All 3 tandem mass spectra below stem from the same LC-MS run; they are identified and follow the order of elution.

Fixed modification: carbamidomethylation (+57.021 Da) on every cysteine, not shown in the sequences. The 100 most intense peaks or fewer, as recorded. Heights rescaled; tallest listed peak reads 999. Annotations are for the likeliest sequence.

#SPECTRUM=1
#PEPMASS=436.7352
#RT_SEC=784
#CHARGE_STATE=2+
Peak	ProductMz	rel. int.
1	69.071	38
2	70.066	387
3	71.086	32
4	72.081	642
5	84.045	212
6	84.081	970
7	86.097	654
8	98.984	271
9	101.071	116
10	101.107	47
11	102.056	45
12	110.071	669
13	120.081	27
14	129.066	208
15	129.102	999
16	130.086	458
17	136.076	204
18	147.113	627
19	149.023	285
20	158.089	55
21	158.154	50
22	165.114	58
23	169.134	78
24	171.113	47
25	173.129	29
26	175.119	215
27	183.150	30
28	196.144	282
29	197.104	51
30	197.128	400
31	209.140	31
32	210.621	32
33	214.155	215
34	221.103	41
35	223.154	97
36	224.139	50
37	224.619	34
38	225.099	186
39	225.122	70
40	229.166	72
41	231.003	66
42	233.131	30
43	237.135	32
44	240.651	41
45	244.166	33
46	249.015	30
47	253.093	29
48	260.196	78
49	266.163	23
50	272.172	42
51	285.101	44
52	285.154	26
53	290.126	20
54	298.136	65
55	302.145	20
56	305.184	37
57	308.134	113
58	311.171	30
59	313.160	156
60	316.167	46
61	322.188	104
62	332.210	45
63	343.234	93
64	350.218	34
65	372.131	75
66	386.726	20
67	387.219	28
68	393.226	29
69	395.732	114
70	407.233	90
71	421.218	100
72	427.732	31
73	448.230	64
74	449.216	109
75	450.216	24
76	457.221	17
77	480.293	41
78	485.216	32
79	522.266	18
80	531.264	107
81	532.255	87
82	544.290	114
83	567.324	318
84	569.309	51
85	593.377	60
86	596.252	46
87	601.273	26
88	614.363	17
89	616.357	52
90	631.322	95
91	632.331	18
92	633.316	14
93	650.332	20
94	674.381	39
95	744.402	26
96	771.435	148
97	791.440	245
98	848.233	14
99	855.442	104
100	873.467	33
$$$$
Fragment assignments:
y1 +K 147.113
y2 +I 260.196
y3 +M[+15.9949] 407.233
y4 +H 544.290
y5 +S 631.322
y5^2 316.167
y6 +I 744.402
y1-H2O 129.102
y1-NH3 130.086
y3-CH4SO 343.234
y4-CH4SO 480.293
y5-CH4SO 567.324
b2-H2O 224.139
b2-NH3 225.122
b3-H2O 311.171
b4-H2O 448.230
b4-NH3 449.216
b4-H2O^2 224.619
b5-NH3 596.252
b5-H2O^2 298.136
a1 101.071
a2 214.155
precursor-H2O^2 427.732
SHM[+15.9949] internal 372.131
ISHM[+15.9949] internal 485.216
imm. Q-NH3 84.045
imm. K-NH3 84.081
imm. L/I 86.097
imm. K 101.107
imm. H 110.071
b4-NH3 isotope 450.216
y5 isotope 632.331
Peptide matches:
- QISHM[+15.9949]IK (0.99)

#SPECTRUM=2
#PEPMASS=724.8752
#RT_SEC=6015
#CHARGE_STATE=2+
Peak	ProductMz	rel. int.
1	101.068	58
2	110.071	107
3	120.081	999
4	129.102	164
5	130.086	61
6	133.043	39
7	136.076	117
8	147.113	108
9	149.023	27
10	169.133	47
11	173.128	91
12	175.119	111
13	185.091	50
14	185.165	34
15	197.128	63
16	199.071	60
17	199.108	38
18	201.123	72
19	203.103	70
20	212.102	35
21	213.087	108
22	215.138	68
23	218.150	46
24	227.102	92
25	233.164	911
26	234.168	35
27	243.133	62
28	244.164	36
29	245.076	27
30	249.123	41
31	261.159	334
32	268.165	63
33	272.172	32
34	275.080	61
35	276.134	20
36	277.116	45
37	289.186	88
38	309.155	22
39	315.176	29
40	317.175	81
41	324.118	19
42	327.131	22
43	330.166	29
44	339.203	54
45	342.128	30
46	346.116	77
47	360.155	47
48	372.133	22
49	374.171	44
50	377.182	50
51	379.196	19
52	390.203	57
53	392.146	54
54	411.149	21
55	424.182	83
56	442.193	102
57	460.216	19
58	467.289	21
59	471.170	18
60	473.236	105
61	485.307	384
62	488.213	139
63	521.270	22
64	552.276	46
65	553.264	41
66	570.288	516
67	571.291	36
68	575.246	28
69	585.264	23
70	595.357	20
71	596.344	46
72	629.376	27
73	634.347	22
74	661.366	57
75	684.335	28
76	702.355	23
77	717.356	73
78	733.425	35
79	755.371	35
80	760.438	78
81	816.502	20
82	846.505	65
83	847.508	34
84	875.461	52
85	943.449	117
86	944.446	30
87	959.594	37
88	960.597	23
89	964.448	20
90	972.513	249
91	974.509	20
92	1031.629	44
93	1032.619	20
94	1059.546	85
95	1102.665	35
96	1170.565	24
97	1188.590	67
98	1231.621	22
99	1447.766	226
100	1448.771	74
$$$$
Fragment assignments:
y1 +K 147.113
y2 +A 218.150
y3 +A 289.186
y5 +PV 485.307
y7 +FQ 760.438
y8 +D 875.461
y9 +P 972.513
y10 +S 1059.546
y11 +E 1188.590
b2 +FL 261.159
b3 +E 390.203
b8 964.448
y1-H2O 129.102
y1-NH3 130.086
y2-NH3 201.123
y6-NH3 596.344
y10-H2O^2 521.270
a2 233.164
PV-CO internal 169.133
SP internal 185.091
PV internal 197.128
PD internal 213.087
LE-CO internal 215.138
LE internal 243.133
PVA internal 268.165
FQ internal 276.134
LES internal 330.166
PVAA internal 339.203
PDF internal 360.155
PDFQ internal 488.213
PDFQP internal 585.264
PDFQPV internal 684.335
imm. F 120.081
a2 isotope 234.168
Peptide matches:
- FLESPDFQPVAAK (0.99)
Further peaks fit a co-eluting peptide: CNAAAIIVITTSGR (2+, m/z 723.89): y1 175.119, b2 275.080, b3 346.116, y6 634.347, y7 733.425, y8 846.505, y9 959.594

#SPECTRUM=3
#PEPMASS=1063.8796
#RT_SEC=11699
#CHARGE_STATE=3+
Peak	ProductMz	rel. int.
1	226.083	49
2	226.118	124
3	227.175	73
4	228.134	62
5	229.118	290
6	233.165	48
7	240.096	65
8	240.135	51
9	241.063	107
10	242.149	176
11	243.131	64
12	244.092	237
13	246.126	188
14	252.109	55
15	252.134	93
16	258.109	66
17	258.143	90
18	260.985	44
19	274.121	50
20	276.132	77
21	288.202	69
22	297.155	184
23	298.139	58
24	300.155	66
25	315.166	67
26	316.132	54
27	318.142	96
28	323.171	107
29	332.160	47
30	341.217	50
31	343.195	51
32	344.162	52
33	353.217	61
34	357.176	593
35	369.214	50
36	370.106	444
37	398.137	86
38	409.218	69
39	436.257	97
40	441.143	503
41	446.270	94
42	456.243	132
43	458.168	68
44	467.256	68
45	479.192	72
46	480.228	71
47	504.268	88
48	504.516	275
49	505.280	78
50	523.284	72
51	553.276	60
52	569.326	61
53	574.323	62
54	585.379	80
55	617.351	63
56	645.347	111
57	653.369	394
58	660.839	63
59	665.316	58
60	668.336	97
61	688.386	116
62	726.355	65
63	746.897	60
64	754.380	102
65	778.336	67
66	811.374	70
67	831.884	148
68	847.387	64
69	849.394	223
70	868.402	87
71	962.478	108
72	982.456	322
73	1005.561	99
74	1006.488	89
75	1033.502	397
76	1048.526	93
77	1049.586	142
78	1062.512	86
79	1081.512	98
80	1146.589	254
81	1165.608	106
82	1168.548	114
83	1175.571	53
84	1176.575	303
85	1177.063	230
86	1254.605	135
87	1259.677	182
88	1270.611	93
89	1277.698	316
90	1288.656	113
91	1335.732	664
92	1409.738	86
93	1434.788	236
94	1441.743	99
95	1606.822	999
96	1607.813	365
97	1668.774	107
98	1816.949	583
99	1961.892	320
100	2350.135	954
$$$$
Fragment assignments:
y4 504.268
y5 +L 617.351
y6 +A 688.386
y11 1270.611
y21 2350.135
y21^2 1175.571
y23^2 +SA 1254.605
b5 569.326
y2-H2O 258.143
Peptide matches:
- IVLQDISAPPQLSWNSGLHAMQDALDLEK (0.90)

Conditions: organism=Schistosoma mansoni. The study maps the proteins of the esophagus and gut of adult Schistosoma mansoni to find vaccine candidates targeted by protective immunity. Dissected esophageal fragments and male heads were compared by shotgun proteomics with the posterior third of the male body, used as a reference proteome for relative quantification. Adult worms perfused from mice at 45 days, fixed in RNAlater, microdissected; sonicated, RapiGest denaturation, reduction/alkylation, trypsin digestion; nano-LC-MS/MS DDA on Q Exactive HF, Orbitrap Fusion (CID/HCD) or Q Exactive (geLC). Recorded for this sample: material: male head; time: adult, 45 days after mouse infection; sex: male. Enzyme used for proteolysis: trypsin.